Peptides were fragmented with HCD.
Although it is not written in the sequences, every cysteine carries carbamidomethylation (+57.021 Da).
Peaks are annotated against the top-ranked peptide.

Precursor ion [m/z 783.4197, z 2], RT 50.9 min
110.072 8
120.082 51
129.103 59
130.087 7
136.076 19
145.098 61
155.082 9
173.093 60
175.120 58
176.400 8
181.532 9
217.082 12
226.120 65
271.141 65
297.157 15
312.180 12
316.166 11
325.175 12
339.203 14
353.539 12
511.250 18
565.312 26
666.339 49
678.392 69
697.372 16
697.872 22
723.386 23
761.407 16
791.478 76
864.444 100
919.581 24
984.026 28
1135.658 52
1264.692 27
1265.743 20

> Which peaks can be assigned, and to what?
y1+ (175.120), y4+ (565.312), y5+ (678.392), y6+ (791.478), y7+ (919.581), y9+ (1135.658), y10+ (1264.692), y11++ (697.372), b2+ (173.093), b2-H2O+ (155.082), a2+ (145.098), int. TD (217.082), immonium Y (136.076), y11++ iso1 (697.872)

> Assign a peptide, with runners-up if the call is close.
TAEETDKIINYLR
Est. probability: 0.99

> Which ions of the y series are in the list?
y1, y4, y5, y6, y7, y9, y10 and y11.